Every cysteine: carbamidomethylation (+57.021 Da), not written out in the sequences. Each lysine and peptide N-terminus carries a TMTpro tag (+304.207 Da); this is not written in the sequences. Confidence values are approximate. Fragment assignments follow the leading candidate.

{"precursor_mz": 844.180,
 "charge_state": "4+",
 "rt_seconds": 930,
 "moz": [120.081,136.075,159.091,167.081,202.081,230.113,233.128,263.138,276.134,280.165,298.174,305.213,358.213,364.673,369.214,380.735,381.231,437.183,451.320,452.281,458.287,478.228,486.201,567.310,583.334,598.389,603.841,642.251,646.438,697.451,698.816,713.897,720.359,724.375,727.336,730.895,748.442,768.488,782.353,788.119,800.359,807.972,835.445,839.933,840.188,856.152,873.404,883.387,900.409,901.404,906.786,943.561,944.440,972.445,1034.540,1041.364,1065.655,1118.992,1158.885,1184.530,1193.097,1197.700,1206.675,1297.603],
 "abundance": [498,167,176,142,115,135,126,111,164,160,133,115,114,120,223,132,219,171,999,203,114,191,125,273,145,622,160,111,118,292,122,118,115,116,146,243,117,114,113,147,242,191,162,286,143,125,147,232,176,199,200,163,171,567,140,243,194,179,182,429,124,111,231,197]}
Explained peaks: 120.081 [Imm-F]; 136.075 [Imm-Y]; 202.081 [internal-SN]; 263.138 [internal-YV]; 276.134 [internal-FQ]; 280.165 [internal-PSL-H2O]; 298.174 [internal-PSL]; 305.213 [cleaved tag]; 369.214 [internal-PSLA]; 451.320 [y1]; 452.281 [b1]; 478.228 [internal-SNLY]; 486.201 [internal-PDIC]; 567.310 [b2]; 598.389 [y2]; 697.451 [y3]; 727.336 [b3]; 768.488 [y4]; 839.933 [precursor-NH3(4+)]; 840.188 [precursor-NH3(4+) isotope]; 873.404 [a5]; 883.387 [b5-H2O]; 901.404 [b5]; 944.440 [a6]; 972.445 [b6]; 1065.655 [y7]; 1184.530 [b8]; 1297.603 [b9]
First choice: FDCSSAPDICSNLYVFQPSLAVFK, probability 99%
Chemical formula: C141[13C]14H235N31[15N]4O44S2 | Intensity explained: 57% | Cleavages seen: 12 of 23 | From protein: DnaJ homolog subfamily C member 10 (DNAJC10, Q8IXB1) | Location: 401-424 | Organism: Homo sapiens | Precursor neutral mass: 3372.691 Da

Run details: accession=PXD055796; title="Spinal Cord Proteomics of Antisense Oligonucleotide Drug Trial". Species sampled: Homo sapiens. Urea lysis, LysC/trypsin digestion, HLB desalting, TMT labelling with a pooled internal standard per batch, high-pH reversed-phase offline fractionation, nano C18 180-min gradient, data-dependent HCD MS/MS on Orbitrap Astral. Recorded for this sample: run type: fraction series; material: spinal cord tissue; extract: high-pH reversed-phase peptide fraction; fraction: 24. The enzyme used for digestion was trypsin. MS instrument: Orbitrap Astral | fragmentation: HCD.